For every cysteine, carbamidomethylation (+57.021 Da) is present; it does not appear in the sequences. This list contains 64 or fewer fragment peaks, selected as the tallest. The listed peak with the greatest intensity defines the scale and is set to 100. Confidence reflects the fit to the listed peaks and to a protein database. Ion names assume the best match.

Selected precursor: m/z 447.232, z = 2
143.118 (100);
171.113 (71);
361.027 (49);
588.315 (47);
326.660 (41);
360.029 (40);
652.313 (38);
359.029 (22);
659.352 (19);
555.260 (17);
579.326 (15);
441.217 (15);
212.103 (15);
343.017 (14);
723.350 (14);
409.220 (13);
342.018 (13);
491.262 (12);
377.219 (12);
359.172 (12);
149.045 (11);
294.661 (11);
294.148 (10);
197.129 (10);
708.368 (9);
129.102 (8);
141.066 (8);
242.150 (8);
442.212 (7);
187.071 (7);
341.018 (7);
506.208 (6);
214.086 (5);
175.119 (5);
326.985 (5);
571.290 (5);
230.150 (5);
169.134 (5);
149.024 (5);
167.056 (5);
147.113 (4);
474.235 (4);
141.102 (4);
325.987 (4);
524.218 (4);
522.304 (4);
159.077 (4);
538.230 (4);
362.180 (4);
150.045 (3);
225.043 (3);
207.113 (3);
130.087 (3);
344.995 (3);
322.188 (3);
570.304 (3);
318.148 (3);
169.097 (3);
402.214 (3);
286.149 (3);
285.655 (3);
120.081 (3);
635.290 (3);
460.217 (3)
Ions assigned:
147.11 y1 +K
294.15 y2 +M(ox)
441.22 y3 +F
555.26 y4 +N
652.31 y5 +P
326.66 y5++
723.35 y6 +A
362.18 y6++
171.11 b2 +GI
242.15 b3 +A
129.10 y1-H2O
130.09 y1-NH3
230.15 y2-CH4SO
377.22 y3-CH4SO
491.26 y4-CH4SO
538.23 y4-NH3
588.32 y5-CH4SO
635.29 y5-NH3
294.66 y5-CH4SO++
318.15 y5-NH3++
659.35 y6-CH4SO
143.12 a2
141.10 int. AP-CO
169.10 int. AP
212.10 int. PN
359.17 int. PNF
506.21 int. PNFM(ox)
120.08 immonium F
Potential peptides:
  GIAPNFM(ox)K, 50%
  GLAPNFM(ox)K, 50%
These differ only by I and L, which have the same mass.

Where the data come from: Sample species: Homo sapiens. Peptides were produced with trypsin as the protease. Acquired with HCD fragmentation.